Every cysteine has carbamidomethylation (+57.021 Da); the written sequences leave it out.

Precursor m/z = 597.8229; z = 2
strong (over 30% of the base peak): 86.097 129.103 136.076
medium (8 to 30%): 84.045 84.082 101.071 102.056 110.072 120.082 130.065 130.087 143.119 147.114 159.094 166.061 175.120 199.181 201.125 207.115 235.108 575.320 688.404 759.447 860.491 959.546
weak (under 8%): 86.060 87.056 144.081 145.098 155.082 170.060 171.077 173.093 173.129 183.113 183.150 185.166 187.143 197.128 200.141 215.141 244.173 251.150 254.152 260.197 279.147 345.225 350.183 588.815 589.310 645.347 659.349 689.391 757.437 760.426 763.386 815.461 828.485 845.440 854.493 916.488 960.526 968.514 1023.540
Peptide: (fo)-HIAWLAEQAK
Conf.: toss-up
Neutral mass: 1193.631 Da
Ion assignments:
- 86.097: immonium L/I
- 129.103: y1-18
- 110.072: immonium H
- 84.082: immonium K-17
- 147.114: y1
- 166.061: b1
- 201.125: y2-17
- 84.045: immonium E-18
- 102.056: immonium E
- 130.087: y1-17
- 159.094: immonium W
- 101.071: immonium Q
- 279.147: b2
- 589.310: parent-17^2+
- 350.183: b3
- 916.488: y8
- 588.815: parent-18^2+
- 200.141: y2-18
- 845.440: y7
- 251.150: a2

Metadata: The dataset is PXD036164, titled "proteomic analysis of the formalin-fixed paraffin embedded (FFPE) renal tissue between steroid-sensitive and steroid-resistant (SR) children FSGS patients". Derived from Homo sapiens. Sample details: material: kidney biopsy, formalin-fixed paraffin-embedded; clinical group: focal segmental glomerulosclerosis (children). Digestion was done with trypsin. Note that the data were acquired on Q Exactive HF with HCD fragmentation.